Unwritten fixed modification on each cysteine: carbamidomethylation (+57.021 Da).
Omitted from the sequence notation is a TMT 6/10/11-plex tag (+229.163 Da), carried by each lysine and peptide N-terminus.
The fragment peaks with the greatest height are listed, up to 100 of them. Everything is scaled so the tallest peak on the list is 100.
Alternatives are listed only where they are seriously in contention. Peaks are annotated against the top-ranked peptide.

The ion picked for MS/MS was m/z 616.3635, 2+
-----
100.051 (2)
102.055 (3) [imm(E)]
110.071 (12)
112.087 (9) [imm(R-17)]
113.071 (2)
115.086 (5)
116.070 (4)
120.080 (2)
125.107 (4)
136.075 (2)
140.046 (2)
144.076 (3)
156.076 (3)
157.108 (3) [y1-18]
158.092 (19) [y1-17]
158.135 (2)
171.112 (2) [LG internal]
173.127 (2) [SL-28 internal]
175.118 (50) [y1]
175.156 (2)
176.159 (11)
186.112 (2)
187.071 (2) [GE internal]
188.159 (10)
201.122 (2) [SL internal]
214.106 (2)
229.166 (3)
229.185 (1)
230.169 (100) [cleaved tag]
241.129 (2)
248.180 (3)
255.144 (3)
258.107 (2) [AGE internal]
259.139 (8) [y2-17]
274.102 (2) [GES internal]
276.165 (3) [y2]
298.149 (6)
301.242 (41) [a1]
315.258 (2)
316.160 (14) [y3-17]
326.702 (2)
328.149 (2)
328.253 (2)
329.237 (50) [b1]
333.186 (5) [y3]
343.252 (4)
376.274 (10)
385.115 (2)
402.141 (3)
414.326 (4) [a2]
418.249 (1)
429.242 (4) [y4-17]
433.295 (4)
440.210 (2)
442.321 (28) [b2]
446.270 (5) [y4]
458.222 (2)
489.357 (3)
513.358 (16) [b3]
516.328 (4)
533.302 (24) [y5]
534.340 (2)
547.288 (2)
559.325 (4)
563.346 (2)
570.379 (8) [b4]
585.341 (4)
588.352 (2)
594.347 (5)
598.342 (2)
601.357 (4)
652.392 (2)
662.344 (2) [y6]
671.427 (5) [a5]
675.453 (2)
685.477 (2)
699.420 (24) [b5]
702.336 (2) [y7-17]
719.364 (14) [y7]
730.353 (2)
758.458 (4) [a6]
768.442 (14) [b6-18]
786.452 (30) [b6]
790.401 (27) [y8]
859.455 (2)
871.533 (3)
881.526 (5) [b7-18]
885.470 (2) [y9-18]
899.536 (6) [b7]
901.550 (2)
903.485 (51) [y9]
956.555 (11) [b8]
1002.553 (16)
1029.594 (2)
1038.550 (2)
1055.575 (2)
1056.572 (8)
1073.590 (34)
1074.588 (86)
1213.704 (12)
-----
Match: VIAGESLGTR
ID confidence: confident
Close rivals: none found
Modifications: only the fixed ones
Molecular formula: C50[13C]4H95N14[15N]O17
Theoretical neutral mass: 1230.7135 Da
Mass error: -0.8 ppm
Explained intensity: 64%
Backbone bonds with an ion: 9 of 9
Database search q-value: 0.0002
Protein: Pirin (NEMVEDRAFT_v1g171009, A7SIR9)
Protein positions: 161-170
Taxon: Nematostella vectensis

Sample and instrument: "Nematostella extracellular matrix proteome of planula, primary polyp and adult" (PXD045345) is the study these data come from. The material is from Nematostella vectensis. The sample: material: decellularized mesoglea (extracellular matrix). Peptides were produced with trypsin as the protease. The data come from Q Exactive.